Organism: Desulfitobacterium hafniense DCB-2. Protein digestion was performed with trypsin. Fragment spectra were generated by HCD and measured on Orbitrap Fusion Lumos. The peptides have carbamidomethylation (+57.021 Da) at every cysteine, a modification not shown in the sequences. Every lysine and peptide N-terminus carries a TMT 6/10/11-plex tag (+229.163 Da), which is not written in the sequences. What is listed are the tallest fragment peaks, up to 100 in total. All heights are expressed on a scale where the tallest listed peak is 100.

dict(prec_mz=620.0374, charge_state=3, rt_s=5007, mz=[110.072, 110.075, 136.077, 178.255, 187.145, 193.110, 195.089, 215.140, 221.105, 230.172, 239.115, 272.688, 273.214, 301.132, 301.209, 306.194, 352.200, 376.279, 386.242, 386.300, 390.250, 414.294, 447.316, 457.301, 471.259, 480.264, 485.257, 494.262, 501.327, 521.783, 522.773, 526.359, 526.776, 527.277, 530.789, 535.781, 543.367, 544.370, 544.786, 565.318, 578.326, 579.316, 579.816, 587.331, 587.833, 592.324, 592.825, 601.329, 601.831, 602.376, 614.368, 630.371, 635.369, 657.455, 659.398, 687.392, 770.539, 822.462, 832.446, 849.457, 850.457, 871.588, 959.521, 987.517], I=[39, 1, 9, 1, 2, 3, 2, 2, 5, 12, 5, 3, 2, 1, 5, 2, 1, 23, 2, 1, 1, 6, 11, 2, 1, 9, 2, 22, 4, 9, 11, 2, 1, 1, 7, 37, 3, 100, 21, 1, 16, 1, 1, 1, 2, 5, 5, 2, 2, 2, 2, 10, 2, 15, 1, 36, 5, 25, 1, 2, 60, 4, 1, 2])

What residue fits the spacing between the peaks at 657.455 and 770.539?
They sit 113.084 apart, and that matches leucine or isoleucine (L/I) (residue mass 113.084).

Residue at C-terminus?
K, lysine.

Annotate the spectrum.
376.279 is y(1); 447.316 is y(2); 544.370 is y(3); 272.688 is y(3)^2+; 657.455 is y(4); 770.539 is y(5); 871.588 is y(6); 301.209 is b(1); 414.294 is b(2); 501.327 is b(3); 630.371 is b(4); 687.392 is b(5); 850.457 is b(6); 987.517 is b(7); 494.262 is b(7)^2+; 544.786 is b(8)^2+; 601.329 is b(9)^2+; 526.359 is y(3)-18; 832.446 is b(6)-18; 485.257 is b(7)-18^2+; 535.781 is b(8)-18^2+; 592.324 is b(9)-18^2+; 273.214 is a(1); 386.300 is a(2); 602.376 is a(4); 659.398 is a(5); 822.462 is a(6); 959.521 is a(7); 187.145 is TL-28 internal; 215.140 is TL internal; 221.105 is HT-18 internal; 239.115 is HT internal; 301.132 is YH internal; 352.200 is HTL internal; 110.072 is H immonium; 136.077 is Y immonium; 230.172 is cleaved tag; 592.825 is b(9)-18^2+ isotope; 601.831 is b(9)^2+ isotope

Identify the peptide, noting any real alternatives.
AISEGYHTLIPAK
P(correct): 99%
Alternative assignments: none

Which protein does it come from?
DNA mismatch repair protein MutL (mutL, B8FWE6), residues 268 to 280.

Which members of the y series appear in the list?
y1, y2, y3, y4, y5 and y6.

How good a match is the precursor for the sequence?
The deviation from the calculated m/z of 620.0328 is +7.4 ppm.

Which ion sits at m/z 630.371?
That's b(4) at m/z 630.371, in other words the first 4 residues (AISE), charge 1+.